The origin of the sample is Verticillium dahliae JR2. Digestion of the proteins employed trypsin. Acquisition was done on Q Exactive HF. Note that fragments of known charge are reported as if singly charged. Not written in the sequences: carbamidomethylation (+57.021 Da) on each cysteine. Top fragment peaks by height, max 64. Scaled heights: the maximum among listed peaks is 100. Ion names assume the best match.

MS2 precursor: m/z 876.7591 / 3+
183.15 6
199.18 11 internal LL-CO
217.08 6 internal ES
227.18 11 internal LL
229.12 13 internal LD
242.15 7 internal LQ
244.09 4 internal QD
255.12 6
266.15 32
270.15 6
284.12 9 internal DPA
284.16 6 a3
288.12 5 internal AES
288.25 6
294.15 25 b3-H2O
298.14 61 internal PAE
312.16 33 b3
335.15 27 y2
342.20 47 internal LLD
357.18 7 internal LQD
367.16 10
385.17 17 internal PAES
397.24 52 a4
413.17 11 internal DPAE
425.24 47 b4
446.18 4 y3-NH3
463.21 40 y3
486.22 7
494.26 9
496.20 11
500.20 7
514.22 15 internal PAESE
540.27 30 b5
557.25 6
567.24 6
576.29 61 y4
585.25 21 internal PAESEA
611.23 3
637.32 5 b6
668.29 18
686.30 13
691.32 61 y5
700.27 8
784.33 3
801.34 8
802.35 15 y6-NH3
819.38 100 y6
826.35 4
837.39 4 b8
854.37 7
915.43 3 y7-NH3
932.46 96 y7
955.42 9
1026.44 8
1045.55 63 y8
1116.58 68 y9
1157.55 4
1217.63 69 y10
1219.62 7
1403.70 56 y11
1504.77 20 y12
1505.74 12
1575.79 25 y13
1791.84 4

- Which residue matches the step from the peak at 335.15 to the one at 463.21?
  For a gap of 128.06, the match is glutamine (Q), with residue mass 128.06.

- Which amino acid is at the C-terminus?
  R, arginine.

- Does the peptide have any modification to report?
  Yes. Modification(s): cyclisation to pyroglutamate on the N-terminus.

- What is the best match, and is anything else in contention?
  (-17.03)-QSLLDPAESEATWTALLQDLQCR
Chance of being right: 99%
Competing matches: nothing close

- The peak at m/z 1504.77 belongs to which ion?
  Peak at m/z 1504.77, assigned y12: the last 12 residues (TWTALLQDLQCR), charge 1+.

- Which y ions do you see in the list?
  y2, y3, y4, y5, y6, y7, y8, y9, y10, y11, y12 and y13.

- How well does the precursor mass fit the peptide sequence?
  Using the theoretical m/z of 876.7585, one obtains an error of +0.7 ppm.